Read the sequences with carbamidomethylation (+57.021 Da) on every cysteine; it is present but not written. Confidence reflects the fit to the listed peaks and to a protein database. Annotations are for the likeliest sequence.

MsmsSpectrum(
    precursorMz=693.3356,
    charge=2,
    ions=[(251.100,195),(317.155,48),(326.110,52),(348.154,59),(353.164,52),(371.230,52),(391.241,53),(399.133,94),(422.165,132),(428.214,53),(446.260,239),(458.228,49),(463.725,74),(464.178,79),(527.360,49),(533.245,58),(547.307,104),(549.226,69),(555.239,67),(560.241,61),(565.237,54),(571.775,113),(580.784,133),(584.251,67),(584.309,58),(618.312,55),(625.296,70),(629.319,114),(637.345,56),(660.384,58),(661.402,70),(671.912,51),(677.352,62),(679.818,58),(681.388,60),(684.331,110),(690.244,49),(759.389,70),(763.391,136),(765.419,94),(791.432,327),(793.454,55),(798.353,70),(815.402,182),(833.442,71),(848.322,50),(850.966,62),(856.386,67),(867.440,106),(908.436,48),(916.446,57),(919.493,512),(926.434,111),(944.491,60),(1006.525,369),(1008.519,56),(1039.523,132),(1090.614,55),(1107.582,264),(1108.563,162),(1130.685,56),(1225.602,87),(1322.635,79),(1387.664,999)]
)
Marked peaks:
- 446.260: y4
- 547.307: y5 +T
- 660.384: y6 +L
- 791.432: y7 +M
- 919.493: y9 +GA
- 1006.525: y10 +S
- 1107.582: y11 +T
- 371.230: y3-H2O
- 251.100: a2
- 684.331: prec-H2O^2+
Best hit: DYTSGAMLTGELK (prob. 99%)
PTMs: none
Chemical formula: C59H96N14O22S
Explained intensity: 31%
Cleavages seen: 7 of 12
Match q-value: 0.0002
From protein: Tryptophan--tRNA ligase, cytoplasmic (Wars1, P32921)

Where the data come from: Source species: Mus musculus. Protein digestion was performed with trypsin. The instrument in this experiment was timsTOF Pro. The peak lists were processed by MaxQuant, which moves fragments of known charge to their 1+ m/z.